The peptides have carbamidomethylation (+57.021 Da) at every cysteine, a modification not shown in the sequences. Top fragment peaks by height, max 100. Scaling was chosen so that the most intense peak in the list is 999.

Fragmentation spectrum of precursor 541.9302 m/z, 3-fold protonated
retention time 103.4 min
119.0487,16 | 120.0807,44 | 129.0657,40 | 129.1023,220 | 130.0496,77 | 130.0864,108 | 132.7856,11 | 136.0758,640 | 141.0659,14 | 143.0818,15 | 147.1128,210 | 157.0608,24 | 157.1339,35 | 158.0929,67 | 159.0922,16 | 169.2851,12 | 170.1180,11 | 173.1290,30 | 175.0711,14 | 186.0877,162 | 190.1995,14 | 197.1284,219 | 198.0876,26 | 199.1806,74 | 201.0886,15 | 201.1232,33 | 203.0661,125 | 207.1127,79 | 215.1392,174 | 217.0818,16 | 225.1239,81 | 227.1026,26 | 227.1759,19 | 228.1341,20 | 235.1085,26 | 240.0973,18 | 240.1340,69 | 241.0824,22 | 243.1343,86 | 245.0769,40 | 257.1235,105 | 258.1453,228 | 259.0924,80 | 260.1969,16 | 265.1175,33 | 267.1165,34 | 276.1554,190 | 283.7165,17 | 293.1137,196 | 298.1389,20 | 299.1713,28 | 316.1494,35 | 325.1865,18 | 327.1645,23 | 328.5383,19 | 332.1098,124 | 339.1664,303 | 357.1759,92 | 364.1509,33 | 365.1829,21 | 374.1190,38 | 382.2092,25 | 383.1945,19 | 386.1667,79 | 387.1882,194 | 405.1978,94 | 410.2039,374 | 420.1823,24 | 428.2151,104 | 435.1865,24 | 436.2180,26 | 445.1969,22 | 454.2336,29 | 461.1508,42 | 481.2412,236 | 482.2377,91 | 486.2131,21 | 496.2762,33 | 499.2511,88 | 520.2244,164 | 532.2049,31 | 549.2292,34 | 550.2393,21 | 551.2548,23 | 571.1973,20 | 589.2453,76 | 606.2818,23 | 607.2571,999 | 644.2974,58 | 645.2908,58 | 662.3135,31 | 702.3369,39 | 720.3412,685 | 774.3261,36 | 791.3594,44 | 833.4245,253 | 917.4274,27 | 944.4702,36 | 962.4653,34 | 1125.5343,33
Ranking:
- EINAAYEILSDEEK: confident, 99%
Mods: none; Elemental formula: C70H110N16O28; Calculated mass: 1622.7675 Da; Mass error: +0.8 ppm; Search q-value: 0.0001
Peak labels: y5+ = 607.26; y6+ = 720.34; imm Y = 136.08; b4-H2O+ = 410.20; b3-H2O+ = 339.17; y7+ = 833.42; b5-H2O+ = 481.24; y2-H2O+ = 258.15; y1-H2O+ = 129.10; y1+ = 147.11; int(YE) = 293.11; y3-H2O+ = 387.19; y2+ = 276.16; a2+ = 215.14; y4+ = 520.22; int(NA) = 186.09; int(SD) = 203.07; int(SDE) = 332.11; y1-NH3+ = 130.09; int(NAA) = 257.12; b4+ = 428.22; y3+ = 405.20; b3+ = 357.18; b5+ = 499.25; b2+ = 243.13; b2-H2O+ = 225.12; int(EE) = 259.09; int(AY-CO) = 207.11; y5-H2O+ = 589.25; int(IL-CO) = 199.18; int(NA-CO) = 158.09; b6-NH3+ = 645.29; b6-H2O+ = 644.30; b7+ = 791.36; int(SDEE) = 461.15; int(DE) = 245.08; y6-H2O+ = 702.34; int(DEE) = 374.12; b7-NH3+ = 774.33; int(LSD) = 316.15; y8+ = 962.47; int(LS) = 201.12; int(YE-CO) = 265.12; int(AYE) = 364.15; y9+ = 1125.53; b6+ = 662.31; int(LS-CO) = 173.13; int(INA) = 299.17; int(AY) = 235.11; int(AAYE) = 435.19; int(EE-H2O) = 241.08; int(LSD-H2O) = 298.14; int(IN) = 228.13; int(IL) = 227.18; int(DE-CO) = 217.08; int(AA) = 143.08; int(SD-CO) = 175.07

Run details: Conditions of this sample: organism: Helicobacter pylori. Enzyme used for proteolysis: trypsin.